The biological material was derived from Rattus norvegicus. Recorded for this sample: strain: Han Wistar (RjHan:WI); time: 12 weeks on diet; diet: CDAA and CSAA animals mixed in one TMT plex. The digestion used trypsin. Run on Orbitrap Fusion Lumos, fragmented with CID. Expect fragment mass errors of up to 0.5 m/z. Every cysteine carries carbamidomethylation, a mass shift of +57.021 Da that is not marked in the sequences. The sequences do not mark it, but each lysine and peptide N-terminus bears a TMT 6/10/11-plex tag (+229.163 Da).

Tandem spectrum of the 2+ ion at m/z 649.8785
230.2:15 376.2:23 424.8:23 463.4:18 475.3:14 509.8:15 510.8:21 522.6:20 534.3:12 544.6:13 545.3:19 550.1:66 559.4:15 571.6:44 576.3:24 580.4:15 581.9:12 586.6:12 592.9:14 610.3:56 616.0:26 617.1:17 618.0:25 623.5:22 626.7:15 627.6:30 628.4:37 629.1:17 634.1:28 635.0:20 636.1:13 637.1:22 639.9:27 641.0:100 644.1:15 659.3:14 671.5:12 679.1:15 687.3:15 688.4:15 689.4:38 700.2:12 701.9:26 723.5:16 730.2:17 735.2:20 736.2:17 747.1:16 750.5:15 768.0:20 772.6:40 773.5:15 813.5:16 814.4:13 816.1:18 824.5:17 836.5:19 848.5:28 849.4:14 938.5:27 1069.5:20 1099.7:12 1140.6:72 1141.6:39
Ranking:
  MNTIFSK (prob. 0.99)
PTMs: only the fixed ones
Calculated monoisotopic mass: 1297.7470 Da
Precursor mass error: -3.5 ppm
Explained intensity: 24%
Bonds covered: 6 of 6
Precursor neutral mass: 1297.742 Da
Order taken from the database: none
Labelled peaks:
230.2 15 n/a
376.2 23 y1
424.8 23 n/a
463.4 18 y2
475.3 14 b2
509.8 15 n/a
510.8 21 n/a
522.6 20 n/a
534.3 12 n/a
544.6 13 n/a
545.3 19 n/a
550.1 66 n/a
559.4 15 n/a
571.6 44 n/a
576.3 24 b3
580.4 15 n/a
581.9 12 n/a
586.6 12 n/a
592.9 14 n/a
610.3 56 y3
616.0 26 n/a
617.1 17 n/a
618.0 25 n/a
623.5 22 n/a
626.7 15 n/a
627.6 30 n/a
628.4 37 n/a
629.1 17 n/a
634.1 28 n/a
635.0 20 n/a
636.1 13 n/a
637.1 22 n/a
639.9 27 n/a
641.0 100 prec-H2O(2+)
644.1 15 n/a
659.3 14 n/a
671.5 12 n/a
679.1 15 n/a
687.3 15 n/a
688.4 15 n/a
689.4 38 b4
700.2 12 n/a
701.9 26 n/a
723.5 16 y4
730.2 17 n/a
735.2 20 n/a
736.2 17 n/a
747.1 16 n/a
750.5 15 n/a
768.0 20 n/a
772.6 40 n/a
773.5 15 n/a
813.5 16 n/a
814.4 13 n/a
816.1 18 n/a
824.5 17 y5
836.5 19 b5
848.5 28 n/a
849.4 14 n/a
938.5 27 y6
1069.5 20 n/a
1099.7 12 n/a
1140.6 72 n/a
1141.6 39 n/a